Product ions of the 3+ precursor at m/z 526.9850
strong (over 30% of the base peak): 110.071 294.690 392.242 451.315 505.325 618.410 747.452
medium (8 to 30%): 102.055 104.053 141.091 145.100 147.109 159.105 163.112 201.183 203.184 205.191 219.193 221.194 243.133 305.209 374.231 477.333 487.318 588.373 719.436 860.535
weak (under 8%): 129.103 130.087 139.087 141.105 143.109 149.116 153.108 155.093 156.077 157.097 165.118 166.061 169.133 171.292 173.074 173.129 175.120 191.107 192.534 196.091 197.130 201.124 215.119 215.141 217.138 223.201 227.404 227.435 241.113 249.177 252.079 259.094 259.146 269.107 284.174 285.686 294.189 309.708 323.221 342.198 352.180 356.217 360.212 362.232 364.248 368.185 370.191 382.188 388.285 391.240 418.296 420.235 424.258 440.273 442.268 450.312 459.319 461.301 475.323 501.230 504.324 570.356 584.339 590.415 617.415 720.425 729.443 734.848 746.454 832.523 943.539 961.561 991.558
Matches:
1. [iTRAQ8plex]-SILEIMHK[iTRAQ8plex] - 99%
Mods: an iTRAQ 8-plex tag on the N-terminus and an iTRAQ 8-plex tag on K8
Formula: C57[13C]14H123N17[15N]2O18S
Precursor mass error: -5.9 ppm
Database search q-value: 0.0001
From protein: Insulin like growth factor 2 mRNA binding protein 3 (IGF2BP3, A0A452G4V8)
Measured neutral mass: 1577.933 Da
Fragment matches: 451.32: y_1+ +K[iTRAQ8plex] | 588.37: y_2+ +H | 294.69: y_2++ | 360.21: y_3++ +M | 392.24: b_1+ +[iTRAQ8plex]-S | 505.33: b_2+ +I | 618.41: b_3+ +L | 747.45: b_4+ +E | 860.54: b_5+ +I | 487.32: b_2-H2O+ | 729.44: b_4-H2O+ | 364.25: a_1+ | 477.33: a_2+ | 590.42: a_3+ | 241.11: internal MH-CO | 243.13: internal LE | 269.11: internal MH | 356.22: internal ILE | 382.19: internal IMH | 102.06: imm E | 104.05: imm M | 110.07: imm H | 305.21: whole tag

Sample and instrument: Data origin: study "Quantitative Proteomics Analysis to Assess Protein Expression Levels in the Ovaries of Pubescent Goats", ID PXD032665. The sample material stems from Capra hircus. The sample: strain: Anhui white goat; material: ovary; itraq mix: prepubertal and pubertal ovaries. The proteins underwent trypsin digestion. These spectra were measured on Q Exactive HF.